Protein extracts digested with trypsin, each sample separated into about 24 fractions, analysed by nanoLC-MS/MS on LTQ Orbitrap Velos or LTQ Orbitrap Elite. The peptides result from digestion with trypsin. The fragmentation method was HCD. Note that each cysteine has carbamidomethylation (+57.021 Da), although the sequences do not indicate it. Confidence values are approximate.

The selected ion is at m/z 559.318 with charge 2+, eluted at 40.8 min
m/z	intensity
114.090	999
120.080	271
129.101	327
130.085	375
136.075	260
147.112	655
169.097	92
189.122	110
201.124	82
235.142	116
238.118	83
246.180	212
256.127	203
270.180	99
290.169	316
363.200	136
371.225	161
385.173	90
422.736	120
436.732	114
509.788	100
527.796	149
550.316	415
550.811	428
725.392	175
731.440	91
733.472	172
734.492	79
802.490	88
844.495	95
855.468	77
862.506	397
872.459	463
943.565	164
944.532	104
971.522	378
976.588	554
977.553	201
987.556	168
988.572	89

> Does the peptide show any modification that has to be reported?
Yes. Modification entry: acetylation on the N-terminus.

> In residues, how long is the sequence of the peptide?
9 amino acid residues.

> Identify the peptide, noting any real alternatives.
(+42.01)-VNELRAFVK
How sure: 98%
Alternative assignments: none

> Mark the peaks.
114.090 is a1, 120.080 is imm(F), 129.101 is y1-H2O, 130.085 is y1-NH3, 147.112 is y1, 238.118 is b2-H2O, 246.180 is y2, 256.127 is b2, 363.200 is b6++, 385.173 is b3, 436.732 is b7++, 550.316 is precursor-H2O++, 550.811 is precursor-NH3++, 725.392 is b6, 733.472 is y6, 844.495 is y7-H2O, 862.506 is y7, 872.459 is b7, 971.522 is b8